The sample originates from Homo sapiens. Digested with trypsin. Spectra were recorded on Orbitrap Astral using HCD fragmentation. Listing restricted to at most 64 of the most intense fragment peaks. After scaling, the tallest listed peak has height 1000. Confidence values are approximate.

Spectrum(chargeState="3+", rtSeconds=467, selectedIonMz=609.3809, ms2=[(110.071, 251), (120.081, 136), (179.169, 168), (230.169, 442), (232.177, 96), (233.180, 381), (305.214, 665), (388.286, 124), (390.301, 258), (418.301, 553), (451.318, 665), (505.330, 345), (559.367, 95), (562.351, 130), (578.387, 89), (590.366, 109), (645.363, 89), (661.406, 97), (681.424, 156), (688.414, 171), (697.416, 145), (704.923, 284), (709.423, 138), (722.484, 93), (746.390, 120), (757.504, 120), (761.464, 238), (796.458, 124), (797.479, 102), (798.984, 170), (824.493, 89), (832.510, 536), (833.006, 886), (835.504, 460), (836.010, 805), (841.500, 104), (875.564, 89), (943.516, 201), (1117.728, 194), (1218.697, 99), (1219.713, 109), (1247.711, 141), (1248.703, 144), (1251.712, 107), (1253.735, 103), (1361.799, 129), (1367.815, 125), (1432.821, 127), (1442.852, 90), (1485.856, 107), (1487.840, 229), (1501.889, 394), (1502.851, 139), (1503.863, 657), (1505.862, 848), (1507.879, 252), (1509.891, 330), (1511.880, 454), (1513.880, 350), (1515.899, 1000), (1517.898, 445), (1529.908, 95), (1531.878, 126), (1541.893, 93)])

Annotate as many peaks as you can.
{"y1": 451.32, "y4": 1117.73, "y4++": 559.37, "y6++": 661.41, "y7++": 704.92, "b1": 418.30, "b2": 505.33, "b3": 562.35, "b4": 709.42, "b5": 796.46, "b6": 943.52, "b7++": 688.41, "a1": 390.30, "a4": 681.42, "imm(F)": 120.08, "tag ion": 305.21}

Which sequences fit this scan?
[+304.2071]-LSGFSFK[+304.2071]K[+304.2071]
Match probability: 99%

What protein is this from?
Myristoylated alanine-rich C-kinase substrate (MARCKS, P29966), residues 166 to 173.

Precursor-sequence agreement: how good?
Theory gives m/z 609.3834; the error is then -4.1 ppm.